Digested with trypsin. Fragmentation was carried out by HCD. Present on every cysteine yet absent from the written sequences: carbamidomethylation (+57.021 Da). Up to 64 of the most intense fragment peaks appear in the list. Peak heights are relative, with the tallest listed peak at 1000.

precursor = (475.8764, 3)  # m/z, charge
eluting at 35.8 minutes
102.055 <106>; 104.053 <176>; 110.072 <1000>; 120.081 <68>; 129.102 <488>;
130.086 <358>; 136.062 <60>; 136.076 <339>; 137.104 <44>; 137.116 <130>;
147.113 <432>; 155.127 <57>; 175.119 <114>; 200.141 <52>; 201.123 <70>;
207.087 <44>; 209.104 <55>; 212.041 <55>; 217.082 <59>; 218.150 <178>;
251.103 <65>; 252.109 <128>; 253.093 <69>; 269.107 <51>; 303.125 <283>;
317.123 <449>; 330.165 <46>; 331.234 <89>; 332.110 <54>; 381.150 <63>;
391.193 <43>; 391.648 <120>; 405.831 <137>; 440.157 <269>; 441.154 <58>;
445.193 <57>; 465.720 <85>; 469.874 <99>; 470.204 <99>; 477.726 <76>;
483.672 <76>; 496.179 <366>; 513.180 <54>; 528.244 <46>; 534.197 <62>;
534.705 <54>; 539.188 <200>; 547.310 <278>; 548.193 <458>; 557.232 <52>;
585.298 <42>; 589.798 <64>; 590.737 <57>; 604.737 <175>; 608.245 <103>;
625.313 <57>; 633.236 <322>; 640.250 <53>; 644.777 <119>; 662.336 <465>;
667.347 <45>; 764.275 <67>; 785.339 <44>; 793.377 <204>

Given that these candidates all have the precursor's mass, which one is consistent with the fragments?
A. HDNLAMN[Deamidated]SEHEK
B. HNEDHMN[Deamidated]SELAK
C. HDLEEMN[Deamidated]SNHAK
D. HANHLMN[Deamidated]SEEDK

Option B.

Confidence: firm
Peak labels: 102.055 E immonium, 104.053 M immonium, 110.072 H immonium, 129.102 y1-H2O, 130.086 y1-NH3, 147.113 y1, 200.141 y2-H2O, 201.123 y2-NH3, 217.082 SE internal, 218.150 y2, 252.109 b2, 253.093 DH internal, 269.107 HM internal, 317.123 b5^2, 330.165 SEL internal, 331.234 y3, 332.110 N[Deamidated]SE internal, 381.150 b3, 440.157 b7^2, 445.193 N[Deamidated]SEL internal, 465.720 y8^2, 469.874 precursor-H2O^3, 470.204 precursor-H2O^3 M+1, 483.672 b8^2, 496.179 b4, 513.180 EDHM internal, 539.188 b9-H2O^2, 547.310 y5, 548.193 b9^2, 604.737 b10^2, 633.236 b5, 640.250 b11^2, 644.777 y11^2, 662.336 y6, 764.275 b6, 793.377 y7